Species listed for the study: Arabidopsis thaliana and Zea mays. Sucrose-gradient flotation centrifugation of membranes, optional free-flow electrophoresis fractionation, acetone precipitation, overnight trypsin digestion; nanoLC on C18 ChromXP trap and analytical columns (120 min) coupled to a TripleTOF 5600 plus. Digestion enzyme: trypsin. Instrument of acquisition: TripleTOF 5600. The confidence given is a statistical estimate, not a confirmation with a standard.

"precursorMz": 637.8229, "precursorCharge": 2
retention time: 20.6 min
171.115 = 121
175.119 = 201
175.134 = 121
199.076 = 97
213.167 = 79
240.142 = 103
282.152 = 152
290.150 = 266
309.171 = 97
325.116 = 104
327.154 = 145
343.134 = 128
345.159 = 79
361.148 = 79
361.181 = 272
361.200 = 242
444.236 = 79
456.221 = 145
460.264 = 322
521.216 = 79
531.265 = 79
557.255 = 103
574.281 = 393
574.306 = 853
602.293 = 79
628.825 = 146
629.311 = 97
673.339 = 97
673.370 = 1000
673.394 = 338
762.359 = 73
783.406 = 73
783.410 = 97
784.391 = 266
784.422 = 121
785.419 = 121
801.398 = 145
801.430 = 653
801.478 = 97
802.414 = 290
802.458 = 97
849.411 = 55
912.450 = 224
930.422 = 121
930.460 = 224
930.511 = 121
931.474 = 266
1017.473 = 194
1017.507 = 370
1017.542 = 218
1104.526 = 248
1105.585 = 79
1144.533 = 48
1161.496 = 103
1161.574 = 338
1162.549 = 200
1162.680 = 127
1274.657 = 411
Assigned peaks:
- b2, 171.12
- y1, 175.12
- b3-H2O, 240.14
- y2, 290.15
- b4-H2O, 327.15
- y3, 361.18
- b5-H2O, 456.22
- y4, 460.26
- y5-NH3, 557.26
- a6, 574.28
- y5, 574.31
- b6, 602.29
- precursor-H2O^2, 628.83
- precursor-NH3^2, 629.31
- y6, 673.37
- y7-H2O, 783.41
- y7-NH3, 784.39
- y7, 801.43
- y8-H2O, 912.45
- y8, 930.46
- y9, 1017.51
- y10, 1104.53
- y11-NH3, 1144.53
- y11, 1161.57
- precursor, 1274.66
Proposed peptide: LGSSEQVNVADR
Confidence: very strong
Modifications: none
Calculated monoisotopic mass: 1273.6262 Da
Backbone bonds with an ion: 11 of 11
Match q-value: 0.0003
Neutral mass: 1273.631 Da